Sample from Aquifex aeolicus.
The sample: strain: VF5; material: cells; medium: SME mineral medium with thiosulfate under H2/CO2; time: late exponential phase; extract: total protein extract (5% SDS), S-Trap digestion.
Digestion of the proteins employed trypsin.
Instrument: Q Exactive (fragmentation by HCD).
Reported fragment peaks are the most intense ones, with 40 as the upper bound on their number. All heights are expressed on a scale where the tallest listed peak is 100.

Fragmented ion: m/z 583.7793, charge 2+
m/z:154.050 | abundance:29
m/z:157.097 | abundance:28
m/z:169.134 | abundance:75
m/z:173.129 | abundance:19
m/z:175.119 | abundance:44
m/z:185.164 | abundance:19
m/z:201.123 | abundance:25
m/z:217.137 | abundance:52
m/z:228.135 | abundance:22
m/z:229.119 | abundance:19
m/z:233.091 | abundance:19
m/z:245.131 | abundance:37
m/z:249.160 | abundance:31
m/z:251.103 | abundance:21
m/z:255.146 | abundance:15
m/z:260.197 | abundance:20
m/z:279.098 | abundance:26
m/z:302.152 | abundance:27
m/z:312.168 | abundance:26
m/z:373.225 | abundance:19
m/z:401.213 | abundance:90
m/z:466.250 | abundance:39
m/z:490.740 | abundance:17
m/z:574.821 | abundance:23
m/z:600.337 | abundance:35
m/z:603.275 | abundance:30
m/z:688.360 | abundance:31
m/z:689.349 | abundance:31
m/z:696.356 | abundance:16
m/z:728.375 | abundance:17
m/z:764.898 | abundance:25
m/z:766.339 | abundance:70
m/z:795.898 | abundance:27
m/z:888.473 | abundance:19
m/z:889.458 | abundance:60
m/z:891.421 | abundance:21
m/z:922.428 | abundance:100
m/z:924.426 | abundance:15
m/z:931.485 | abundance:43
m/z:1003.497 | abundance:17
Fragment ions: 175.12 [y1], 401.21 [y3], 603.28 [y5], 922.43 [y8], 245.13 [b2], 302.15 [b3], 766.34 [b7], 217.14 [a2]
Ranking:
1. LMGVYSDPER | 99%
Modifications: none | Elemental formula: C50H79N13O17S | Calculated mass: 1165.5438 Da | Precursor mass error: +0.2 ppm | Bond coverage: 5 of 9 | Protein match: 8-OXO-dGTPase domain (MutT domain) (mutT, O67435) | Protein positions: 73-82 | Organism: Aquifex aeolicus